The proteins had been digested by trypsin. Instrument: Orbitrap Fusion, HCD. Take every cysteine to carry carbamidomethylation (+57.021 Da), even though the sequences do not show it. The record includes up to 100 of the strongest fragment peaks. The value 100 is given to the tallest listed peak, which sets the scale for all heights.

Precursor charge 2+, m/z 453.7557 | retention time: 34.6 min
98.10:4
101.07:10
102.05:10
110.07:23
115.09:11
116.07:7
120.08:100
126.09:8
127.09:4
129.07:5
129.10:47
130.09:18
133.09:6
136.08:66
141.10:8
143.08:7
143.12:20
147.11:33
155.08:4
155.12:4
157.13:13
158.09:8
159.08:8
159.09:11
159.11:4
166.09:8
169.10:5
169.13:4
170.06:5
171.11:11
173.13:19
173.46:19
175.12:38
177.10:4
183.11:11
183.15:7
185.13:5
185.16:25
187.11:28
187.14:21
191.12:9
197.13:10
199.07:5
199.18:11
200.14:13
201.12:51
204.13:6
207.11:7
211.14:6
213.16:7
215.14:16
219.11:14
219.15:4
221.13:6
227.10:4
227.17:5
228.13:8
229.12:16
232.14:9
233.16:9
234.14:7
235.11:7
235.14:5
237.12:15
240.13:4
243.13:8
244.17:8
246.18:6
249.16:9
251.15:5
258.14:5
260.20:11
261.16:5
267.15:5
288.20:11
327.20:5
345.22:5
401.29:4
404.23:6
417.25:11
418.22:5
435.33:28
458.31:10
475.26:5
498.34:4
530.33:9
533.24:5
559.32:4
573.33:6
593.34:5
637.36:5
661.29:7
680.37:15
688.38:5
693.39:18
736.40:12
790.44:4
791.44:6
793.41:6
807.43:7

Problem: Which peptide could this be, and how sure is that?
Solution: VAYDLGLR
Match confidence: confident, 99%
Next best: nothing close

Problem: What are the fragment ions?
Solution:
136.08: Y immonium
143.12: a2
158.09: y1-NH3
171.11: b2
175.12: y1
288.20: y2
345.22: y3
458.31: y4
573.33: y5
736.40: y6
807.43: y7

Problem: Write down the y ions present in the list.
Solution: y1, y2, y3, y4, y5, y6 and y7.